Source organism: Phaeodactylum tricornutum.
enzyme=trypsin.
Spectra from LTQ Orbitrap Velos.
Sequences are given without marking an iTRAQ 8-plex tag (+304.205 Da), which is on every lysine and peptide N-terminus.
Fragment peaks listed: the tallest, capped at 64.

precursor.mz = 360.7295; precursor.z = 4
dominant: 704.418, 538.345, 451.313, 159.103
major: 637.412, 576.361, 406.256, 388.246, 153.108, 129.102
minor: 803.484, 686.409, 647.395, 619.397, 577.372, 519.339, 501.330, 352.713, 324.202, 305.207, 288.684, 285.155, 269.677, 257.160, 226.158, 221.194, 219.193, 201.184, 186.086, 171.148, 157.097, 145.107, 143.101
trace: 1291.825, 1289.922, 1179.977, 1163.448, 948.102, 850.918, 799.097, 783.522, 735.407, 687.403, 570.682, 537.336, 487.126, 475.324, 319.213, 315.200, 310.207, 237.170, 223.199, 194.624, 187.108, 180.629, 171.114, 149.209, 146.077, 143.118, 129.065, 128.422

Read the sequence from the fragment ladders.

From precursor m/z 360.7295 and charge 4+, the neutral mass comes to 1438.889 Da.

y ladder, read from the C-terminal end, beginning with water plus a proton (19.018):
y1 451.313: +432.295 = K(+304.21)
y2 538.345: +87.032 = S
y3 637.412: +99.067 = V
Between the last y ion and the whole peptide (MH+): 802.48 = an open gap

b-ion ladder, read starting at the N-terminus, from a single proton (1.007):
b1 406.256: +405.249 = T with the terminal +304.21
b2 519.339: +113.083 = L/I
b3 576.361: +57.022 = G
b4 647.395: +71.034 = A
b5 704.418: +57.023 = G
b6 803.484: +99.066 = V
From: last b ion; to: whole peptide (MH+ - H2O); difference: 618.40 = an open gap

We match the spectrum to TIGAGVVSK, calculated mass 1438.897 Da. The steps do not tell L from I, so the letters chosen there are not shown by the ladders.

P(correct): 99%
Marked peaks: {"129.065": "internal GA", "129.102": "internal GV-CO", "157.097": "internal GV", "186.086": "internal GAG", "226.158": "y1^2", "269.677": "y2^2", "285.155": "internal GAGV", "305.207": "intact tag", "310.207": "y3-H2O^2", "319.213": "y3^2", "388.246": "y5-H2O^2", "406.256": "b1", "451.313": "y1", "501.330": "b2-H2O", "519.339": "b2", "538.345": "y2", "576.361": "b3", "619.397": "y3-H2O", "637.412": "y3", "647.395": "b4", "686.409": "b5-H2O", "704.418": "b5", "803.484": "b6"}